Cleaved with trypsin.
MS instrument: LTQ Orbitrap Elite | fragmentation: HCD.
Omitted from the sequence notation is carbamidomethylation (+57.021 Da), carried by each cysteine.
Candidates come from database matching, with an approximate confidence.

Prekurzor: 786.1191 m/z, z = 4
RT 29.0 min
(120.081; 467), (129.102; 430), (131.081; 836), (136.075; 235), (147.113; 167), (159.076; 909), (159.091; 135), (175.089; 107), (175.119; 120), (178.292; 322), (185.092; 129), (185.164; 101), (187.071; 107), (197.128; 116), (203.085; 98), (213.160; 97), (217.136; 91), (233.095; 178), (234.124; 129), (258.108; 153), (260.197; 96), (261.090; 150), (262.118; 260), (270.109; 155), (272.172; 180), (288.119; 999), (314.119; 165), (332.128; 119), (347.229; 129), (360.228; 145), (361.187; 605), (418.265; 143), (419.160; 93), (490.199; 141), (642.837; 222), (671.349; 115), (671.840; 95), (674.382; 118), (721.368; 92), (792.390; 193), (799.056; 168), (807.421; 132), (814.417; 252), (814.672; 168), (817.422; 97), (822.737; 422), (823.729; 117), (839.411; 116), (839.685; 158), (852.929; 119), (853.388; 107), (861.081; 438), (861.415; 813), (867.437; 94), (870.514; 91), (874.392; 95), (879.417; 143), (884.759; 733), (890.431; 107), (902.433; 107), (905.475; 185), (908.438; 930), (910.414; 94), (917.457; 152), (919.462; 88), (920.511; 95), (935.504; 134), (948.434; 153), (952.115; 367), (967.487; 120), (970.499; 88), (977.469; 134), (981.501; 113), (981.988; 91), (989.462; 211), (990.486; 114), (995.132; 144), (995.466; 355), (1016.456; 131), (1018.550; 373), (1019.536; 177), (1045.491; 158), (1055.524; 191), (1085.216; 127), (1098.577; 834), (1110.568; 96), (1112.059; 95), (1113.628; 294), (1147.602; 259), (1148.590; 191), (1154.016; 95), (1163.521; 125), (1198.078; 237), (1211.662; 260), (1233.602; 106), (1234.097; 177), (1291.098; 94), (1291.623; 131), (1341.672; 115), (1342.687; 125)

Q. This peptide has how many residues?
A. 29 amino acid residues.

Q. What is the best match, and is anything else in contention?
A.
- SAEMAADAGDNFKETYVGHELLNMEASLK (99%)

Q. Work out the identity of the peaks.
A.
- 288.119: b3
- 908.438: y25^3
- 159.076: b2
- 131.081: a2
- 861.415: y23^3 isotope
- 884.759: y24^3
- 120.081: immonium F
- 861.081: y23^3
- 129.102: y1-H2O
- 822.737: y22^3
- 1018.550: y9
- 952.115: y26^3
- 995.466: y27^3 isotope
- 262.118: internal NF
- 1147.602: y10
- 1198.078: y21^2
- 136.075: immonium Y
- 642.837: y11^2
- 792.390: y7
- 905.475: y8
- 233.095: internal EM-CO
- 1234.097: y22^2 isotope
- 799.056: y21^3
- 147.113: y1
- 314.119: internal AEM-H2O
- 270.109: b3-H2O
- 258.108: internal AAD
- 917.457: y16^2
- 261.090: internal EM
- 995.132: y27^3
- 418.265: y4
- 490.199: b5
- 347.229: y3
- 234.124: internal NF-CO
- 1342.687: y12 isotope
- 852.929: y15^2
- 332.128: internal AEM
- 1341.672: y12
- 671.349: y12^2
- 981.501: y17^2
- 187.071: internal AD
- 175.089: internal MA-CO
- 1233.602: y22^2
- 203.085: internal MA
- 260.197: y2
- 1112.059: y19^2
- 419.160: b4